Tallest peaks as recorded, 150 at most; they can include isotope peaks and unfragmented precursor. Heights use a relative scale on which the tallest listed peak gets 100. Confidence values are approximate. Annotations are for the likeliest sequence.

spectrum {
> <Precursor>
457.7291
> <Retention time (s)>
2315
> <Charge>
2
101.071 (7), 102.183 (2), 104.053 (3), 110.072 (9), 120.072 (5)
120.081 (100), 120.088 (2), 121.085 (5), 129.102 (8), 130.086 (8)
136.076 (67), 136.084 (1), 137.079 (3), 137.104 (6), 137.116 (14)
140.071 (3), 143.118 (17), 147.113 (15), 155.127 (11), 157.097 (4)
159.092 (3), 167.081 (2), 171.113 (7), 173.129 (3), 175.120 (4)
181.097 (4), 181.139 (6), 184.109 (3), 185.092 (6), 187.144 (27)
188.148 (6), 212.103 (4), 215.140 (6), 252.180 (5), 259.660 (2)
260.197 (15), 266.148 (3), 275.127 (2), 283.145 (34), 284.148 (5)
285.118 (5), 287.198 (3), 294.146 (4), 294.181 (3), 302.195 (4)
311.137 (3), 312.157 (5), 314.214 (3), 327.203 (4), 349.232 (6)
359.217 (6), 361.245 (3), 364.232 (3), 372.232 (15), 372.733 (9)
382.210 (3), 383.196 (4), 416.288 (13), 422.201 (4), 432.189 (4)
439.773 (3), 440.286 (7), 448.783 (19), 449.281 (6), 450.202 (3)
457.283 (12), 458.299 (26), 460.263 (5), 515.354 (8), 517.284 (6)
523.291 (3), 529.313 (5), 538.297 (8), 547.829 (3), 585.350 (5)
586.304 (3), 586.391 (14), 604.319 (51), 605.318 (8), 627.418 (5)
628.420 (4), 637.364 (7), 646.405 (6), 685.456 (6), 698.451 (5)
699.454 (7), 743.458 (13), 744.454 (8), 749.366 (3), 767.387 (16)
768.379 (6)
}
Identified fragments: 155.13 [y1], 302.20 [y2], 359.22 [y3], 460.26 [y4], 517.28 [y5], 604.32 [y6], 767.39 [y7], 311.14 [b2], 137.12 [y1-H2O], 586.30 [y6-H2O], 294.15 [y6-NH3++], 749.37 [y7-H2O], 283.15 [a2], 120.08 [F immonium], 136.08 [Y immonium], 121.09 [F immonium M+1], 137.08 [Y immonium M+1], 284.15 [a2 M+1], 605.32 [y6 M+1]
Best match: FYSGTGFK(+8) (0.99)
Modifications: a heavy SILAC label on K8
Monoisotopic mass: 913.4425 Da
Explained intensity: 42%
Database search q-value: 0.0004
Protein match: V-type proton ATPase 116 kDa subunit a 1 (ATP6V0A1, Q93050)
Protein positions: 814-821
Observed mass: 913.444 Da
Order not shown by the fragments: none

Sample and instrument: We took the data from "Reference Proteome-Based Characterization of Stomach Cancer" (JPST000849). organism=Homo sapiens. The sample: strain: SNU-1; material: cells; health: stomach cancer; fraction: fraction 7. Cleavage enzyme: trypsin. For these measurements the instrument was Q Exactive and fragmentation was done by HCD.